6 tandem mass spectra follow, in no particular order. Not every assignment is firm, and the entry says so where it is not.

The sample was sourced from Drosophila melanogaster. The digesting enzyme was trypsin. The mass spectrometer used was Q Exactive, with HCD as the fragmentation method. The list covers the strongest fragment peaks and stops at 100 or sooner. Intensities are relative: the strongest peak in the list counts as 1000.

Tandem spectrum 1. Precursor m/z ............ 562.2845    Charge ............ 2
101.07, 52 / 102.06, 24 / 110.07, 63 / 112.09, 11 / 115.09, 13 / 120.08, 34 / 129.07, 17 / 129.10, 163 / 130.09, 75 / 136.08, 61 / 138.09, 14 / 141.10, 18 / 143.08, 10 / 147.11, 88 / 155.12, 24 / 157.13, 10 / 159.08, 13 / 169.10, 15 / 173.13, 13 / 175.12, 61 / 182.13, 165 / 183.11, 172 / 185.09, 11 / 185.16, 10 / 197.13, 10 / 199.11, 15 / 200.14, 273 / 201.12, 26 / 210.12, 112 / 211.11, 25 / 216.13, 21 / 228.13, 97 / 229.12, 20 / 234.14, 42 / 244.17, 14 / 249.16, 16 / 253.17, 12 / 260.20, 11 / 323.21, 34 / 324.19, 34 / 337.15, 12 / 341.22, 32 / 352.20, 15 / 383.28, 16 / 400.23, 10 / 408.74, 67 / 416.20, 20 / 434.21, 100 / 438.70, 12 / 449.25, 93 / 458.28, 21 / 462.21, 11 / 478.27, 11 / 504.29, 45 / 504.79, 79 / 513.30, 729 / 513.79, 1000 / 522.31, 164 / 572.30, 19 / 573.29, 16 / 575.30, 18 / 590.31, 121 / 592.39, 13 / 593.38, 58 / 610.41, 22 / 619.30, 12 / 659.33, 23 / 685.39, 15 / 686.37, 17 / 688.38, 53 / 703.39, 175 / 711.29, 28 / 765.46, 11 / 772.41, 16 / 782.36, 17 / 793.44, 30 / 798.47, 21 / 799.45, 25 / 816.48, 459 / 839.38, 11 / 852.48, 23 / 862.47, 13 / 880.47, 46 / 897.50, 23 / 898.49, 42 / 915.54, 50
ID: IDIYEQTNK
Certainty: 55%
Close rivals: another sequence or form 45%
Precursor neutral mass: 1122.554 Da
Ions assigned: y1-H2O 129.10 | y1 147.11 | y1-NH3 130.09 | imm. Y 136.08 | imm. Q 101.07 | b3-H2O 324.19 | a2 201.12 | b2-H2O 211.11 | imm. E 102.06 | b2 229.12 | y6 782.36 | y5 619.30

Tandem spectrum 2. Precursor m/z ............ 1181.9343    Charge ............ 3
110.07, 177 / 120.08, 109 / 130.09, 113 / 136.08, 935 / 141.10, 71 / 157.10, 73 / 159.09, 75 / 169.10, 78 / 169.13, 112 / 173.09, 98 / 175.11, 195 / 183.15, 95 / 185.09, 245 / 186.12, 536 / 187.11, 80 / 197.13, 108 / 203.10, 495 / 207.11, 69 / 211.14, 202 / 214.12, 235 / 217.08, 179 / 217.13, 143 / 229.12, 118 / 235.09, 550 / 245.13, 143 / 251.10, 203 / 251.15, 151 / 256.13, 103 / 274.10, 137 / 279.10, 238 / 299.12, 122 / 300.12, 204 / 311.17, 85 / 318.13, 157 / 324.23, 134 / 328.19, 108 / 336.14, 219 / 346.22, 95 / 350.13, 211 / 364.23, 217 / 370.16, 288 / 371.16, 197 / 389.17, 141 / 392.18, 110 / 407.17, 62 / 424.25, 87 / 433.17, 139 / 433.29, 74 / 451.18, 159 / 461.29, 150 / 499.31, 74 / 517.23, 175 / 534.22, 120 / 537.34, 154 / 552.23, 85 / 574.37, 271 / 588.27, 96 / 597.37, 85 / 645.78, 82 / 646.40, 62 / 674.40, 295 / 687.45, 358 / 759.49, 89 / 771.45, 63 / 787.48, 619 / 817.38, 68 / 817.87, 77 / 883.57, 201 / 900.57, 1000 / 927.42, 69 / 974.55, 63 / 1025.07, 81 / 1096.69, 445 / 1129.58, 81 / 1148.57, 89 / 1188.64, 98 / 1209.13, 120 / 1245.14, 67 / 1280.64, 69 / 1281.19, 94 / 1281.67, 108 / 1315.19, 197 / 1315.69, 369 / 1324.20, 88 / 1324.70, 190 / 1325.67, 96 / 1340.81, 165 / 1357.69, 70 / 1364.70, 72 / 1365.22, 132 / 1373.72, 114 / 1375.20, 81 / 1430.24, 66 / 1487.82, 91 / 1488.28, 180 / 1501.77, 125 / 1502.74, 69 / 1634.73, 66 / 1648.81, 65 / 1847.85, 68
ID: NVPILHLIPVPFPSVWHTPDDNASVIDYATTD
Certainty: 99%
Theoretical neutral mass: 3542.7722 Da; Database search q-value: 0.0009; Precursor neutral mass: 3542.781 Da; Stretches of unproven order: N1-V2, P13-N22, A23-S24, D27-Y28, T31-D32
Ions assigned: b8 900.57 | imm. Y 136.08 | b7 787.48 | y2 235.09 | a2 186.12 | internal-TT 203.10 | b10 1096.69 | b24-NH3^2 1315.69 | internal-PILHLI 687.45 | b6 674.40 | internal-PILHL 574.37 | internal-PS 185.09 | internal-DY 279.10 | b2 214.12 | y3 336.14 | internal-ILH 364.23 | internal-DYA 350.13 | internal-DY-CO 251.10 | internal-PI 211.14 | b24-H2O^2 1315.19 | internal-TT-CO 175.11 | b24^2 13C 1324.70 | y2-H2O 217.08 | imm. H 110.07 | b12 1340.81 | internal-DYAT 451.18 | y3-H2O 318.13 | b5 537.34 | internal-LH 251.15 | internal-PILH 461.29 | internal-PF-CO 217.13 | internal-PF 245.13 | y4-H2O 389.17 | internal-PIL 324.23 | b25-NH3^2 1365.22 | internal-ID 229.12 | b25^2 1373.72 | internal-VP-CO 169.13 | internal-IDY 392.18 | imm. F 120.08 | internal-VID 328.19 | internal-VP 197.13 | internal-AT 173.09 | internal-PI-CO 183.15 | a7 759.49 | b24^2 1324.20 | b4 424.25 | y5-H2O 552.23 | b11^2 597.37 | b3 311.17 | internal-SV 187.11 | internal-SV-H2O 169.10 | imm. W 159.09 | b9^2 499.31 | internal-PS-CO 157.10 | b25-H2O^2 1364.70 | b22^2 1245.14 | b26^2 1430.24 | a6 646.40 | y4 407.17

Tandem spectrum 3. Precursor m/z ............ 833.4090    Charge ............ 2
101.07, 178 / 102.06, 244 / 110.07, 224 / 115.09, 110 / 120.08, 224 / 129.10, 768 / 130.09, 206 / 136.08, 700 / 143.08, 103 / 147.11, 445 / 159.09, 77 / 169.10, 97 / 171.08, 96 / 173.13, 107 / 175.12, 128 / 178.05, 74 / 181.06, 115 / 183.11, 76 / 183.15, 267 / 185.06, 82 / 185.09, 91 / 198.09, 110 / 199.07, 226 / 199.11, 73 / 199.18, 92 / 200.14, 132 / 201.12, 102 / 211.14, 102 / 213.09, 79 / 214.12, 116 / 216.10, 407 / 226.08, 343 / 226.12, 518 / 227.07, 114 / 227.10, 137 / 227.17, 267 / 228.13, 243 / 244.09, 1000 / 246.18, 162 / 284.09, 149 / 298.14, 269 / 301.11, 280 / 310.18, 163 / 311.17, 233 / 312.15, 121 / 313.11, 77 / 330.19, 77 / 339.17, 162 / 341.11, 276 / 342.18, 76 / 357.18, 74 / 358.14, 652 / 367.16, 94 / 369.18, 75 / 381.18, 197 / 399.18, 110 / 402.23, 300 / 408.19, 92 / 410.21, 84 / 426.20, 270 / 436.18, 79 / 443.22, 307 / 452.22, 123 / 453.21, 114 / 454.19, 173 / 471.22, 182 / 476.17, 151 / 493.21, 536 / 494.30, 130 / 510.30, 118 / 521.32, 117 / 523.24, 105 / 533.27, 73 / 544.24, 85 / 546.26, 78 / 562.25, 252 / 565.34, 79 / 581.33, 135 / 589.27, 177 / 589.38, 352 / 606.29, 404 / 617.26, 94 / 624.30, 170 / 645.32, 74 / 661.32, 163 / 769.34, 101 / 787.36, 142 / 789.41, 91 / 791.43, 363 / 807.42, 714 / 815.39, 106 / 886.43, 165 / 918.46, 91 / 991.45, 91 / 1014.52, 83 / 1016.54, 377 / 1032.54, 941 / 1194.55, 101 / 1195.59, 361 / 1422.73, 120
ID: NEGGLYPQP[Oxidation]EATFVK
Certainty: 65%
Close rivals: NEGGLYP[Oxidation]QPEATFVK 5%; another sequence or form 30%
Positional isomers that this scan does not fully resolve.
Precursor neutral mass: 1664.803 Da
Ions assigned under the best match: b2 244.09 | y9 1032.54 | y1-H2O 129.10 | y7 807.42 | imm. Y 136.08 | b4 358.14 | y1 147.11 | a2 216.10 | y10 1195.59 | b2-H2O 226.08 | a5 443.22 | b3 301.11 | b4-NH3 341.11 | internal-P[Oxidation]EATF 562.25 | imm. E 102.06 | internal-GGL 228.13 | imm. F 120.08 | y1-NH3 130.09 | b5 471.22 | imm. Q 101.07 | b5-NH3 454.19 | internal-P[Oxidation]EATFV 661.32 | internal-PQP[Oxidation] 339.17 | y2 246.18 | b3-NH3 284.09 | y4 494.30 | y13 1422.73 | b2-NH3 227.07 | b5-H2O 453.21 | b6-NH3 617.26 | y8-NH3 918.46 | y7-H2O 789.41 | y9-H2O 1014.52 | y5 565.34 | internal-EGGL 357.18

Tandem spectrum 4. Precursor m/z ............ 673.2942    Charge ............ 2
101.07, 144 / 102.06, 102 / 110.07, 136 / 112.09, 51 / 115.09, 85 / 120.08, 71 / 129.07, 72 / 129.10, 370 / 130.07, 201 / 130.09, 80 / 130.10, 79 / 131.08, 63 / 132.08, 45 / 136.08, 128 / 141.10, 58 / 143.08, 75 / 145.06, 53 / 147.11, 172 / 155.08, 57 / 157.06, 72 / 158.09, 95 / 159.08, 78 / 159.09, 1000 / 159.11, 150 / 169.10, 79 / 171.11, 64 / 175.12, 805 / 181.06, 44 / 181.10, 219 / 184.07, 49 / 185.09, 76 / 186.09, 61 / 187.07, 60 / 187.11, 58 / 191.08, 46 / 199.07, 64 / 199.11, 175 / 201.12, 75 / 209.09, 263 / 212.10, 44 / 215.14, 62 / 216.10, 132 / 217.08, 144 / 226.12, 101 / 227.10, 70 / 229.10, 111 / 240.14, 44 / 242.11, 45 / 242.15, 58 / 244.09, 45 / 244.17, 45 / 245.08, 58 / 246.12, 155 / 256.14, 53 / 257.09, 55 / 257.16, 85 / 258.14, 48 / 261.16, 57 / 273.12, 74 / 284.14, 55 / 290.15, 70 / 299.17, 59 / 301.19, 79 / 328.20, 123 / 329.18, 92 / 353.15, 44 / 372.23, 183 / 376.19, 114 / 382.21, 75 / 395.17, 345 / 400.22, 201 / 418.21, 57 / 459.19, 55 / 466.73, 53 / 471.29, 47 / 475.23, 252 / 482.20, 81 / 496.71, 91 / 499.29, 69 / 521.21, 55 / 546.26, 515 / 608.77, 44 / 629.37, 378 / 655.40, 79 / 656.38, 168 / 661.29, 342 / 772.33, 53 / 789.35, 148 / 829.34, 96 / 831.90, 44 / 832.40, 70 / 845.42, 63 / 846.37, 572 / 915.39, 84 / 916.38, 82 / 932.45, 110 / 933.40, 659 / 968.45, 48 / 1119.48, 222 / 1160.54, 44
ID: EPWSGQN[Deamidated]AGQDR
Certainty: 99%
Theoretical neutral mass: 1344.5695 Da; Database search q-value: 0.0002; Precursor neutral mass: 1344.574 Da; Stretches of unproven order: none
Ions assigned: imm. W 159.09 | y1 175.12 | y9 933.40 | y8 846.37 | y5 546.26 | y6 661.29 | b2-H2O 209.09 | y4 475.23 | y10 1119.48 | a2 199.11 | y7 789.35 | imm. Q 101.07 | internal-QN[Deamidated]-CO 216.10 | a1 102.06 | y8-NH3 829.34 | y1-NH3 158.09 | y9-H2O 915.39 | y9-NH3 916.38 | b4-H2O 482.20 | internal-N[Deamidated]A-CO 159.08 | y2-NH3 273.12 | internal-AG 129.07 | b2 227.10 | y2 290.15 | internal-GQ 186.09 | internal-N[Deamidated]A 187.07 | y3 418.21 | internal-PW 284.14 | internal-PW-CO 256.14 | y7-NH3 772.33 | internal-SG 145.06 | imm. R-NH3 112.09 | internal-QN[Deamidated] 244.09 | y11^2 608.77

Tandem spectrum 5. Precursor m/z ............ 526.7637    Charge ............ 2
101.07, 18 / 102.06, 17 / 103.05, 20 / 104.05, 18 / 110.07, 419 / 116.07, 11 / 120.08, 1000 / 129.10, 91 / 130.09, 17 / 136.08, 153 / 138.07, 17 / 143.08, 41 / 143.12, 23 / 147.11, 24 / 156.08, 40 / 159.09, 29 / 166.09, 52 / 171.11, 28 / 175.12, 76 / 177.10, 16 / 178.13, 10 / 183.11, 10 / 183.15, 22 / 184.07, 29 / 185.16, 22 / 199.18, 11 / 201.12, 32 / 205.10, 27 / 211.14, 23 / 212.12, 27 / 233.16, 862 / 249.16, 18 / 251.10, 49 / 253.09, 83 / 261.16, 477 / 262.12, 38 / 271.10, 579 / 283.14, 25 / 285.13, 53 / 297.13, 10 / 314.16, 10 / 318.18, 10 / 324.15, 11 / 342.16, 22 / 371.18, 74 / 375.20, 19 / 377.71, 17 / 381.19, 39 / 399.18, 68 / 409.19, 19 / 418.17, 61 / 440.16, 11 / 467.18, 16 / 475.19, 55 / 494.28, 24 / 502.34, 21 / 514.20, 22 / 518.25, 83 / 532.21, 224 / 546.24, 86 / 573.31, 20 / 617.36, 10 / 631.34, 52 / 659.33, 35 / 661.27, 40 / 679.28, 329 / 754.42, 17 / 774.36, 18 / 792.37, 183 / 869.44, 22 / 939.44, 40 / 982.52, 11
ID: LFIFGGFHD
Certainty: 99%
Theoretical neutral mass: 1051.5127 Da; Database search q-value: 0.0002; Precursor neutral mass: 1051.513 Da; Stretches of unproven order: H8-D9
Ions assigned: imm. F 120.08 | a2 233.16 | y2 271.10 | b2 261.16 | imm. H 110.07 | y6 679.28 | y5 532.21 | y7 792.37 | parent-NH3^2 518.25 | y2-H2O 253.09 | internal-GGFH 399.18 | y3 418.17 | y4 475.19 | internal-FH 285.13 | y6-H2O 661.27 | y8 939.44 | internal-FGG 262.12 | internal-FG 205.10 | y5-H2O 514.20 | internal-GFH 342.16 | internal-FGGF 409.19 | internal-IFGG 375.20 | internal-FG-CO 177.10 | internal-IFG 318.18

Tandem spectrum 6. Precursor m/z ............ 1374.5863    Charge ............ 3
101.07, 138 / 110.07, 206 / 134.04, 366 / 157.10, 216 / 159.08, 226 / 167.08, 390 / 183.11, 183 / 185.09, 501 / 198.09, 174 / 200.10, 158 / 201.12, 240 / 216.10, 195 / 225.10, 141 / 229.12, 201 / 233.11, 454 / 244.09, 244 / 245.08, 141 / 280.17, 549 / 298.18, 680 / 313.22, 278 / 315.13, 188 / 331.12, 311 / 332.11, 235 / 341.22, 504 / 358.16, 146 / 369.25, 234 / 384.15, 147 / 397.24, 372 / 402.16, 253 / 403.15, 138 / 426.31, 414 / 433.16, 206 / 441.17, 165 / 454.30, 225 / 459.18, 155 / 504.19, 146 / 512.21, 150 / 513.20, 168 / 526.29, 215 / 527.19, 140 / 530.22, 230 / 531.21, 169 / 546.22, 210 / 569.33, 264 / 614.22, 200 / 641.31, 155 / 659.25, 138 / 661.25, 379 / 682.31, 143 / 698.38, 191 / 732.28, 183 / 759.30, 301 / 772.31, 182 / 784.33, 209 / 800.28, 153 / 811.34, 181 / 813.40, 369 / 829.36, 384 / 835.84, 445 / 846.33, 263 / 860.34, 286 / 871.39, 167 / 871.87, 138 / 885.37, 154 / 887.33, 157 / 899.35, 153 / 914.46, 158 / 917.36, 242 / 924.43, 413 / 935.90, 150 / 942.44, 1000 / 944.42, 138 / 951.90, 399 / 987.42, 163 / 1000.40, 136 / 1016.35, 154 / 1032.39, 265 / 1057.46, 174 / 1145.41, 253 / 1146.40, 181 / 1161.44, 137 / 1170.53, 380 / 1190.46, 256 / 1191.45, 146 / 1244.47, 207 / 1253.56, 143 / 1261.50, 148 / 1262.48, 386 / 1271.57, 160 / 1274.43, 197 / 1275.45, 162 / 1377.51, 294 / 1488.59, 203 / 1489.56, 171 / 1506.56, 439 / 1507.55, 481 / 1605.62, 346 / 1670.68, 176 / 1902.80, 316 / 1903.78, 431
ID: LGLGIDEDEPM[Oxidation]TTDDAQSAGDAPSLVEDTEDASHMEEVD picked at isotope +1
Certainty: 85%
Close rivals: another sequence or form 15%
Theoretical neutral mass: 4119.7056 Da; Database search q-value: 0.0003; Precursor neutral mass: 4120.737 Da (M+1 peak); Stretches of unproven order: L1-G4, P10-D21, P23-L25, H34-E37
Ions assigned: b9 942.44 | internal-PSL 298.18 | internal-PSL-H2O 280.17 | b4 341.22 | y13 13C 1507.55 | y2 233.11 | y13 1506.56 | y17 13C 1903.78 | a5 426.31 | b9-H2O 924.43 | y17^2 951.90 | y11 1262.48 | internal-PSLV 397.24 | b8 813.40 | y1 134.04 | y14 1605.62 | y17 1902.80 | internal-SAGD 331.12 | y6 759.30 | y12 1377.51 | a4 313.22 | y9 1032.39 | b6 569.33 | y7 846.33 | internal-DAQS 402.16 | internal-AGD 244.09 | y8 917.36 | internal-TDD 332.11 | b5 454.30 | internal-PSLVE 526.29 | y11-H2O 1244.47 | internal-TTDD 433.16 | imm. H 110.07 | internal-SAG 216.10 | b7 698.38 | internal-DAQ 315.13 | internal-SAG-H2O 198.09 | y18^2 987.42 | internal-PSLVED 641.31 | y8^2 459.18 | y8-H2O 899.35 | internal-IDE 358.16 | internal-HMEE 527.19 | imm. Q 101.07 | y10 1161.44